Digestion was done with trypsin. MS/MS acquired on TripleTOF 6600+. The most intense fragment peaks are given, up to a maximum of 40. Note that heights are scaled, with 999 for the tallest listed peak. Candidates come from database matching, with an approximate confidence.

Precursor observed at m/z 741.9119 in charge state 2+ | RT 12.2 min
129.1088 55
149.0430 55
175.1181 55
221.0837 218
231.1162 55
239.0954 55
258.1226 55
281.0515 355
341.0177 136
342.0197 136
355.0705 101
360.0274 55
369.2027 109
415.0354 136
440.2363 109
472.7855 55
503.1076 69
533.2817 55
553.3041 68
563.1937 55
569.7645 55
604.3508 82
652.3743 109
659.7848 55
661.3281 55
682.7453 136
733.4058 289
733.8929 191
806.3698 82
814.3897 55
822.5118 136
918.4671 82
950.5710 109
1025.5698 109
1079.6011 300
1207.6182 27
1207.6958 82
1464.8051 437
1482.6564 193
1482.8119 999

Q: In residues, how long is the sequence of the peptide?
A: 13 residues.

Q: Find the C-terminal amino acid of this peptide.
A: That is arginine (R).

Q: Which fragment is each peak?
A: 175.12 is y1 +R, 369.20 is y3 +GH, 440.24 is y4 +A, 950.57 is y9, 1079.60 is y10 +E, 1207.70 is y11 +K, 604.35 is y11^2, 533.28 is b4, 661.33 is b5 +Q, 258.12 is b2-H2O, 1025.57 is b9-H2O, 733.41 is precursor-NH3^2

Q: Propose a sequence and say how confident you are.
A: {"QFKEQGLVIAGHR": "99%"}